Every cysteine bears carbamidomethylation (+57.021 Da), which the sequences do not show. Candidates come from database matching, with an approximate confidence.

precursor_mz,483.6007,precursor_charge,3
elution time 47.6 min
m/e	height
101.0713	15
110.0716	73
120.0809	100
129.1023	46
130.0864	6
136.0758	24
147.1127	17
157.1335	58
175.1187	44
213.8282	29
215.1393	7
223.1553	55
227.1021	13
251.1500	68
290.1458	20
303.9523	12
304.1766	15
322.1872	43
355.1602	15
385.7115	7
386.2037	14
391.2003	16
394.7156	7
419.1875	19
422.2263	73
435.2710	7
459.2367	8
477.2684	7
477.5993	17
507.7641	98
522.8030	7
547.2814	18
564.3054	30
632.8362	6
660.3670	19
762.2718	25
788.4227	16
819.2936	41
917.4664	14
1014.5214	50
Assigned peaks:
175.1187: y1
290.1458: y2
419.1875: y3
547.2814: y4
660.3670: y5
788.4227: y6
394.7156: y6²⁺
917.4664: y7
459.2367: y7²⁺
1014.5214: y8
507.7641: y8²⁺
564.3054: y9²⁺
632.8362: y10²⁺
422.2263: y10³⁺
322.1872: b3
435.2710: b4
385.7115: y6-H2O²⁺
304.1766: b3-H2O
157.1335: a2
477.5993: precursor-H2O³⁺
223.1553: internal IH-CO
227.1021: internal PE
251.1500: internal IH
355.1602: internal PEQ
101.0713: Q immonium
110.0716: H immonium
Best hit: AIHLPEQLKEDR
Chance of being right: 0.99
Alternative assignments: none
Molecular formula: C63H105N19O20 | Error: +1.3 ppm | Cleavages seen: 10 of 11 | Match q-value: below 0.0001 | From protein: Testis-expressed protein 10 (Tex10, Q3URQ0) | Residues: 37-48 | Precursor neutral mass: 1447.780 Da

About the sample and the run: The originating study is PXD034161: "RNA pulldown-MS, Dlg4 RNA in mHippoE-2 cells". The sample under study is from Mus musculus. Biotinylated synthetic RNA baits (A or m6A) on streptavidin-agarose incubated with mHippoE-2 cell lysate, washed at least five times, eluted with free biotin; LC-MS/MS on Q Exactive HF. Sample details: strain: mHippoE-2; material: hippocampal cell line lysate; extract: RNA pulldown, streptavidin-agarose, biotin elution. The digest was prepared with trypsin. Mass spectrometer used: Q Exactive HF.